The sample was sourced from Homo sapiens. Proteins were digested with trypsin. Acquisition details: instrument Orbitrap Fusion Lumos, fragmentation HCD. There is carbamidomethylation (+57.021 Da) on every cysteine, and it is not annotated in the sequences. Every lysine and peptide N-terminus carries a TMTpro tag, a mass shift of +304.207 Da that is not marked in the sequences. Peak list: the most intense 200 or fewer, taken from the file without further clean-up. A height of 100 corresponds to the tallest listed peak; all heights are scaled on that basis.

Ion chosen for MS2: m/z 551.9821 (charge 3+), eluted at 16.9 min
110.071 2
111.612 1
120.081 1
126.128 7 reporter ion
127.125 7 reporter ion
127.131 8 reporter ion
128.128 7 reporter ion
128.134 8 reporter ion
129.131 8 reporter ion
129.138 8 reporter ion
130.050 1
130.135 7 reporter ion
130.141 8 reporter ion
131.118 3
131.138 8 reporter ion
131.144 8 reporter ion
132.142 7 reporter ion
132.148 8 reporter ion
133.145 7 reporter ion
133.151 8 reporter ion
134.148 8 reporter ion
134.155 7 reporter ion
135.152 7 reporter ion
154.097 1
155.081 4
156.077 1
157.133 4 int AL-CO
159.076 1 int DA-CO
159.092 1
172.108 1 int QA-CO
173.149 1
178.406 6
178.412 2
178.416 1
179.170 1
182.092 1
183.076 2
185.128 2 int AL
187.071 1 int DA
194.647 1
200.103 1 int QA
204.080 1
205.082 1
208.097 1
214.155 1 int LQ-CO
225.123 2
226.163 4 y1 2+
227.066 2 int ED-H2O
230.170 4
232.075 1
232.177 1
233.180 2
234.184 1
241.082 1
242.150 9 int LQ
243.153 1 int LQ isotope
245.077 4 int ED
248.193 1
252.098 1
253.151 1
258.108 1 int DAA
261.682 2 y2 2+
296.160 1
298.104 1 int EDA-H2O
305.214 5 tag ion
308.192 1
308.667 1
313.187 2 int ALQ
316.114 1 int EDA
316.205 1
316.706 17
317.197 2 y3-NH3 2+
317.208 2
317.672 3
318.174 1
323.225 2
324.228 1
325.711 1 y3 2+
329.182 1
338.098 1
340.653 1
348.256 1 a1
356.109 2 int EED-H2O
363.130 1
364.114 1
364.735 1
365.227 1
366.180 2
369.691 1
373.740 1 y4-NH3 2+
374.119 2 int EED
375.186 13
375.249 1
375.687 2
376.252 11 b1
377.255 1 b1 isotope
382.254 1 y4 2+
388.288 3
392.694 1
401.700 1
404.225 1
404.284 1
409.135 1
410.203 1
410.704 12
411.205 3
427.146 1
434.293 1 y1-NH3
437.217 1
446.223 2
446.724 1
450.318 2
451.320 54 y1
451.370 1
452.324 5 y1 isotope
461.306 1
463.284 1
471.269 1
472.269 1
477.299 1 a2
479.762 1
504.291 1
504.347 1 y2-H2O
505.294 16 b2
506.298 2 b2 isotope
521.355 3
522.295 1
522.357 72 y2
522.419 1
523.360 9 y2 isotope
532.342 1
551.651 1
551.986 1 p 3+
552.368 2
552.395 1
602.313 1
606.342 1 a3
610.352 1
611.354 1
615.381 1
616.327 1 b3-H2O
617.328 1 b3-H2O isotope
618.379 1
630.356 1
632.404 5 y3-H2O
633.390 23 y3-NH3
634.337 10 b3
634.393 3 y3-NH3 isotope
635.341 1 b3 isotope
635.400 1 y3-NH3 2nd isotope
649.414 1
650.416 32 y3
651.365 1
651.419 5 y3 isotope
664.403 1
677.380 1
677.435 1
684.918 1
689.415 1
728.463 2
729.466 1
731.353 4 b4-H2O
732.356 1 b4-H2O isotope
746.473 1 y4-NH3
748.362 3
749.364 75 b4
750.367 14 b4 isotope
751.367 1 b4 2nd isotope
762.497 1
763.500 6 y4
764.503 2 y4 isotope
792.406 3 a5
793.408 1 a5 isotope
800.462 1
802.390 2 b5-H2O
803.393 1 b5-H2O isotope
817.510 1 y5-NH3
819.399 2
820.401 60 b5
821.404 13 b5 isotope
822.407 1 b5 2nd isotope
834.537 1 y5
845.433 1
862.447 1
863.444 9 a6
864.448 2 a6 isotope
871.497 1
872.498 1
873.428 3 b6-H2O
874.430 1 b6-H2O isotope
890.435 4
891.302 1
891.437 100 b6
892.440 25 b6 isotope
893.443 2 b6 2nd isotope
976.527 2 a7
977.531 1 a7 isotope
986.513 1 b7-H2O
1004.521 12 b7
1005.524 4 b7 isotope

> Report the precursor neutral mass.
1652.924 Da, the result of (m/z minus 1.00728) times 3.

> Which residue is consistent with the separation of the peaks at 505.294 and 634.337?
The step is 129.043; glutamate (E) has residue mass 129.043 and matches it.

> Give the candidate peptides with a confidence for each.
AEEDAALQAK
Probability correct: 99%

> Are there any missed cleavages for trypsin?
Count: 0.

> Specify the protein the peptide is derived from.
Treacle protein (TCOF1, Q13428), residues 65 to 74.

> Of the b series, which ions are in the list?
b1, b2, b3, b4, b5, b6 and b7.